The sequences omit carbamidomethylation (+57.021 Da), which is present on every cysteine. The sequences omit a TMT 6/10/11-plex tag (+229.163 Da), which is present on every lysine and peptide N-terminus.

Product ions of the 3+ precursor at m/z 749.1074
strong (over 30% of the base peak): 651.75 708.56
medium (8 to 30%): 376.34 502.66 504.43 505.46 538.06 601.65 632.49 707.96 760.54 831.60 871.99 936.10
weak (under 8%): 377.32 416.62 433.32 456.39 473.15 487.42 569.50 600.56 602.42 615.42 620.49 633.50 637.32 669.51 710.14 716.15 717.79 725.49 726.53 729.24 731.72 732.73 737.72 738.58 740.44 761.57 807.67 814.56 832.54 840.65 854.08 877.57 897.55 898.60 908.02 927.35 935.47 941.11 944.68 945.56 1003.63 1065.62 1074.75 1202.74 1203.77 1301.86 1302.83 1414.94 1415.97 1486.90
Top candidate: LIQQQYAQVLAQQQK (prob. 0.99)
PTMs: only the fixed ones; Monoisotopic mass: 2244.2996 Da; Matched intensity: 61%; Bond coverage: 11 of 14; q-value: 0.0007; Protein match: GRB10-interacting GYF protein 2 (GIGYF2, Q6Y7W6); Protein's organism: Homo sapiens; Measured neutral mass: 2244.300 Da; Specificity: one end was not made by the enzyme
Interpreted peaks: 651.75 b9(2+), 504.43 y2, 707.96 b10(2+), 871.99 b13(2+), 376.34 y1, 632.49 y3, 831.60 y5, 760.54 y4, 538.06 b7(2+), 502.66 b6(2+), 601.65 b8(2+), 505.46 y2 M+1, 761.57 y4 M+1, 832.54 y5 M+1, 944.68 y6, 633.50 y3 M+1, 1301.86 b9, 840.65 b5, 377.32 y1 M+1, 814.56 y5-NH3, 1202.74 b8, 1074.75 b7, 487.42 y2-NH3, 456.39 b2, 615.42 y3-NH3, 807.67 b12(2+), 1414.94 b10, 1003.63 b6

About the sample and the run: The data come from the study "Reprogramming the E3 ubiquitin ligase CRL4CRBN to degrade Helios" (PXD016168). Species: Homo sapiens. Sample details: run type: fraction series; strain: Jurkat; material: cells; health: T-cell acute lymphoblastic leukemia cell line; time: 4 hours; tmt channels: vehicle (DMSO) x3, ALV1 1 µM, ALV2 1 µM; fraction: 17. Digestion was done with trypsin. The spectra come from Orbitrap Fusion Lumos, and fragmentation was by CID. The fragment scans are low resolution (about ±0.5 m/z).